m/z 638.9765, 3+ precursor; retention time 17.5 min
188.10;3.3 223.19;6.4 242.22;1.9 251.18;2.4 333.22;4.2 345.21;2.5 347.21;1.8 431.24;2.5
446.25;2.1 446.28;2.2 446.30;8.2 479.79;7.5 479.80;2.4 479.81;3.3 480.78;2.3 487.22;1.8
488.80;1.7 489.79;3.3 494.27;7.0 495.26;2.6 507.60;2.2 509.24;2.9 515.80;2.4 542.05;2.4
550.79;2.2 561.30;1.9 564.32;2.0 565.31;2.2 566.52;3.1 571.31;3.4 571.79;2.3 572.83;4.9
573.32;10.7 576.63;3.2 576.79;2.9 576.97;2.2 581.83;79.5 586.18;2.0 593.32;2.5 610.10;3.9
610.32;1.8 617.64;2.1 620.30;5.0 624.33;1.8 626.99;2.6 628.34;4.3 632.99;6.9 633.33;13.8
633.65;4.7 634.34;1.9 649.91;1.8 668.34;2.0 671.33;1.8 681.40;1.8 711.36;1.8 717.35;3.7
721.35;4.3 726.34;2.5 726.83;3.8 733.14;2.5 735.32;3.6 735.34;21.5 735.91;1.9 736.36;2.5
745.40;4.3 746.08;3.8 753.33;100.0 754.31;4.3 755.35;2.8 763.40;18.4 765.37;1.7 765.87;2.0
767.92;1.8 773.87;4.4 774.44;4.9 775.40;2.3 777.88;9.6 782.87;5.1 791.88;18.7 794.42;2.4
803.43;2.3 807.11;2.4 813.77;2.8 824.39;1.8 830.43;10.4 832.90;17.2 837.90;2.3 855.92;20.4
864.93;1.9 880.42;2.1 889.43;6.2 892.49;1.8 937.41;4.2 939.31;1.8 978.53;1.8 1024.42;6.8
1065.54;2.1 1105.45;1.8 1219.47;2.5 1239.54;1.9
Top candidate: HLNESGDPSSKSTEIKW (99%)
Modifications: none
Theoretical neutral mass: 1913.9119 Da
Error: -2.2 ppm
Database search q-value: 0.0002
Neutral mass: 1913.908 Da
Residues the ladder does not order: N3-E4, S5-D7, T13-E14
Fragment matches: 753.33 = b7, 581.83 = y10^2+, 735.34 = b14^2+, 855.92 = b16^2+, 791.88 = b15^2+, 763.40 = y6, 832.90 = y15^2+, 633.33 = parent-NH3^3+, 573.32 = y10-NH3^2+, 632.99 = parent-H2O^3+, 1024.42 = b10, 889.43 = y16^2+, 782.87 = b15-H2O^2+, 620.30 = b12^2+, 745.40 = y6-H2O, 937.41 = b9, 726.83 = b14-NH3^2+, 735.32 = b7-H2O, 576.79 = b11^2+, 726.34 = b14-H2O^2+, 446.28 = y3, 1065.54 = y9, 880.42 = y16-H2O^2+, 446.25 = y7^2+, 1239.54 = b12, 711.36 = y13^2+, 978.53 = y8, 824.39 = y15-NH3^2+

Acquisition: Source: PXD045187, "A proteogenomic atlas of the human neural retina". Material from Homo sapiens was analysed. Recorded for this sample: material: neural retina; clinical group: healthy (no visual impairment). Protease used: chymotrypsin. MS/MS acquired on timsTOF Pro 2.